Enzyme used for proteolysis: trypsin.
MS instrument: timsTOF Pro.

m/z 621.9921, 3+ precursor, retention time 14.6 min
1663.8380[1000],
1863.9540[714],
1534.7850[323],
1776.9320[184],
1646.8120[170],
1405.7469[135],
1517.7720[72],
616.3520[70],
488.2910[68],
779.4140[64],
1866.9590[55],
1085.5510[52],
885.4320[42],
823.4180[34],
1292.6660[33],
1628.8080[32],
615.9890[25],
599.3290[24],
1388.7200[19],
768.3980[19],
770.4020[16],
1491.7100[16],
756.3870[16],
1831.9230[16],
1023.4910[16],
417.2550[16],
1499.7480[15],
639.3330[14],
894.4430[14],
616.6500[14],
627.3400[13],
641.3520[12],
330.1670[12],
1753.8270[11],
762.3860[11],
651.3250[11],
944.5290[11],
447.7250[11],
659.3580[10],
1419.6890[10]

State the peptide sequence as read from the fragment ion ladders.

Converting the precursor at m/z 621.9921 (3+) to neutral mass gives 1862.954 Da.

y ions in order from the C-terminus, measured from water plus a proton (19.018):
y(n) 417.2550: +398.2372 = residues left unassigned
y(n) 488.2910: +71.0360 = A
y(n) 616.3520: +128.0610 = Q
y(n) 779.4140: +163.0620 = Y
y(n) 894.4430: +115.0290 = D
y(n) 1023.4910: +129.0480 = E
y(n) 1292.6660: +269.1750 = tentatively L/I + R, order unknown
y(n) 1405.7469: +113.0809 = L/I
y(n) 1534.7850: +129.0381 = E
y(n) 1663.8380: +129.0530 = E
y(n) 1776.9320: +113.0940 = L/I
From the final y ion to the full peptide (MH+): 87.03 = S

The b ions, taken from the N-terminus, build up from a proton (1.007):
b(n) 330.1670: +329.1597 = residues left unassigned
b(n) 1085.5510: +755.3840 = residues left unassigned

These steps get as far as SLEEL(269.1750 Da)EDYQA(398.2372 Da), leaving the gaps open. L stands for leucine or isoleucine, which have the same mass.

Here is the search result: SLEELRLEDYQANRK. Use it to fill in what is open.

269.1750 Da is RL, whose residues add up to 269.185.
398.2372 Da is NRK, whose residues add up to 398.239.
Peptide mass: 1862.949 Da (calculated).

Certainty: 99%
Annotation: 417.2550 y3; 488.2910 y4; 616.3520 y5; 779.4140 y6; 894.4430 y7; 447.7250 y7++; 1023.4910 y8; 1292.6660 y10; 1405.7469 y11; 1534.7850 y12; 1663.8380 y13; 1776.9320 y14; 330.1670 b3; 1085.5510 b9; 599.3290 y5-NH3; 762.3860 y6-NH3; 1388.7200 y11-NH3; 1517.7720 y12-NH3; 1646.8120 y13-NH3; 823.4180 y13-H2O++; 615.9890 p-H2O+++; 1863.9540 p